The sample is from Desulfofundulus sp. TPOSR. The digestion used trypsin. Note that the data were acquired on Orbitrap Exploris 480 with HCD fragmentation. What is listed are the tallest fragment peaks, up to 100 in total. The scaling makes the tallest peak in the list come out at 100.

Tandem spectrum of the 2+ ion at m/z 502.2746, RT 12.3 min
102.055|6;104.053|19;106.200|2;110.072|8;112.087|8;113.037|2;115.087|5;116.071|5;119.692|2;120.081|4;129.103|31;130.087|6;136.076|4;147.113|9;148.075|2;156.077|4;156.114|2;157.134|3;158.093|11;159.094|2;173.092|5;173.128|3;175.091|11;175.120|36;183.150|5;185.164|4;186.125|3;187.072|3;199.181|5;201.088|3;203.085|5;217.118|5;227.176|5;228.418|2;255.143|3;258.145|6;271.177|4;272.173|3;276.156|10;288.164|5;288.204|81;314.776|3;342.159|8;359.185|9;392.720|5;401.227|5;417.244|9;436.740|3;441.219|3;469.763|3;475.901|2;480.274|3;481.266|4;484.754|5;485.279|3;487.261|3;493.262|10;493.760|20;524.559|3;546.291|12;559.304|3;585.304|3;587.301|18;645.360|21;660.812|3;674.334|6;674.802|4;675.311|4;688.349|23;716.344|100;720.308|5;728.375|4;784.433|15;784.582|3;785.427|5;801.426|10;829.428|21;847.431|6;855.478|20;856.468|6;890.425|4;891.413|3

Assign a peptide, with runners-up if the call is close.
MARVEELR
Confidence: near certain, 99%
Alternative assignments: n/a

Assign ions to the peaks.
y1 175.120, y2 288.204, y3 417.244, y4 546.291, y5 645.360, b2 203.085, b3 359.185, b5 587.301, b6 716.344, b7 829.428, y1-NH3 158.093, y2-NH3 271.177, y6-NH3 784.433, y6-NH3^2 392.720, y7-NH3 855.478, b3-NH3 342.159, a2 175.091, a5 559.304, a6 688.349, prec-NH3^2 493.760, Imm-E 102.055, Imm-M 104.053, Imm-R-NH3 112.087, y1-NH3 M+1 159.094

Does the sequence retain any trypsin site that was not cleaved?
The number of missed sites is 1: after R3.

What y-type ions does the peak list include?
y1, y2, y3, y4 and y5.

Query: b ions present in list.
b2, b3, b5, b6 and b7.